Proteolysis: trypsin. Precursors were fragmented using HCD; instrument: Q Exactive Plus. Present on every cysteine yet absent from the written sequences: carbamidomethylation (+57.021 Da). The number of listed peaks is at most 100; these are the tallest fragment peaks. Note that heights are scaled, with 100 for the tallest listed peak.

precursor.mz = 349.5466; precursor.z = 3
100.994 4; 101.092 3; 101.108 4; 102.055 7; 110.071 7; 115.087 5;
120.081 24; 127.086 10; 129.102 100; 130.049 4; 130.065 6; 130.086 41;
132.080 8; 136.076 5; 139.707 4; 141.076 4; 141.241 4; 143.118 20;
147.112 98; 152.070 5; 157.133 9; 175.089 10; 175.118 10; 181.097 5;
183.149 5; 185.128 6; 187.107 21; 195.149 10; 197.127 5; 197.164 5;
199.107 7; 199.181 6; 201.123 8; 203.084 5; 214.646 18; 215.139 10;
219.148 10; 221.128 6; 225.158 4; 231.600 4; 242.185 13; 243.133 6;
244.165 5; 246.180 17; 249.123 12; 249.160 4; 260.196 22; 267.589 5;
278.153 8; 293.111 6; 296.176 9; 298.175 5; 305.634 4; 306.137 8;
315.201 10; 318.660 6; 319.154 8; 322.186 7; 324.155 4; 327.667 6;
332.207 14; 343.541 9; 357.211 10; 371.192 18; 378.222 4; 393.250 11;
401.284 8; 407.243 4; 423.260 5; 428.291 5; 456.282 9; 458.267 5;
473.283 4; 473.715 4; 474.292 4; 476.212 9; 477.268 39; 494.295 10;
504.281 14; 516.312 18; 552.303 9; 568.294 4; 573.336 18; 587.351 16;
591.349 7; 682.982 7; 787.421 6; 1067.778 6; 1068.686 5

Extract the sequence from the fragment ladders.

The precursor ion at m/z 349.5466 carries charge 3+, so its neutral mass is 1045.618 Da.

The y series goes from the C-terminus, and its starting value is water plus a proton (19.018):
y1 147.112: +128.094 = K
y2 246.180: +99.068 = V
y3 393.250: +147.070 = F
y4 494.295: +101.045 = T
y5 591.349: +97.054 = P
Last y ion to MH+: 455.28 = a gap of unknown composition

b ladder, read from the N-terminal end, beginning with a proton (1.007):
b2 242.185: +241.178 = a mass that would fit K + L/I
b3 357.211: +115.026 = D
b4 456.282: +99.071 = V

These singly charged ions give only part of the sequence: [241.178]DVPTFVK.

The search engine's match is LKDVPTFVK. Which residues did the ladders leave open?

241.178 = LK (calculated 241.179)
The peptide's calculated mass is 1045.617 Da.

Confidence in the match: 99%
Assigned peaks: 147.112 -> y1, 246.180 -> y2, 393.250 -> y3, 197.127 -> y3(2+), 494.295 -> y4, 591.349 -> y5, 296.176 -> y5(2+), 242.185 -> b2, 357.211 -> b3, 456.282 -> b4, 129.102 -> y1-H2O, 130.086 -> y1-NH3, 477.268 -> y4-NH3, 573.336 -> y5-H2O, 458.267 -> y8-H2O(2+), 225.158 -> b2-NH3, 343.541 -> precursor-H2O(3+), 298.175 -> internal VPT, 101.108 -> imm K, 120.081 -> imm F